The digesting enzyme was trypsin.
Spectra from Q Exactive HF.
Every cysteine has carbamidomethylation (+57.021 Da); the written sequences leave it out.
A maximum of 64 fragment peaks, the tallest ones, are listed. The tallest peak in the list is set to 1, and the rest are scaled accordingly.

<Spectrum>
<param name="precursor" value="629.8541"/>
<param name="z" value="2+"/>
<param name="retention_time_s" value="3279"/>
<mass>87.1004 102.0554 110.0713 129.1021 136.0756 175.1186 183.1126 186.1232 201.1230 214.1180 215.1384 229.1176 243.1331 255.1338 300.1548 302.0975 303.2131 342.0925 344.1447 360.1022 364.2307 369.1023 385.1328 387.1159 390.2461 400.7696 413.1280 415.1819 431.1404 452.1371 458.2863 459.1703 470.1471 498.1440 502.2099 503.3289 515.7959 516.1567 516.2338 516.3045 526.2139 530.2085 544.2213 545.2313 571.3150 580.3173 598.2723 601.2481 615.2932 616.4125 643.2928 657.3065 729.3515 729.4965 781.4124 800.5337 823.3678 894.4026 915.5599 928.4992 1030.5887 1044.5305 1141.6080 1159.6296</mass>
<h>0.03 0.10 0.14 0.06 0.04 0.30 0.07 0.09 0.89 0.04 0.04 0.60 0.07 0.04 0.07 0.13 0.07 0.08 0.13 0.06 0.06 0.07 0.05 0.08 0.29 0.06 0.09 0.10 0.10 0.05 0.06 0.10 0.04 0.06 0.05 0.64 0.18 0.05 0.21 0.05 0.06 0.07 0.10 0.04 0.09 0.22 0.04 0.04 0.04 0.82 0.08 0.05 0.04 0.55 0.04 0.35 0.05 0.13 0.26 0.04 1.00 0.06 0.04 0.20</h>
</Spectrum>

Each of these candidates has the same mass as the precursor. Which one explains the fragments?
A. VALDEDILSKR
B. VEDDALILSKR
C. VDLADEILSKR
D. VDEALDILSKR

B, which is VEDDALILSKR. Per candidate, the matched b and y ions number 8 for A, 19 for B, 8 for C and 12 for D.

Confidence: 0.99
Fragment annotation:
imm(E) 102.0554
y1 175.1186
a2 201.1230
b2 229.1176
DAL internal 300.1548
DDA internal 302.0975
y2 303.2131
EDD-H2O internal 342.0925
b3 344.1447
EDD internal 360.1022
y3 390.2461
y7 2+ 400.7696
DDAL internal 415.1819
EDDA internal 431.1404
y8 2+ 458.2863
b4 459.1703
a5 502.2099
y4 503.3289
y9 2+ 515.7959
b5 530.2085
y10-H2O 2+ 571.3150
y10 2+ 580.3173
a6 615.2932
y5 616.4125
b6 643.2928
y6 729.4965
y7 800.5337
y8 915.5599
y9 1030.5887
y10 1159.6296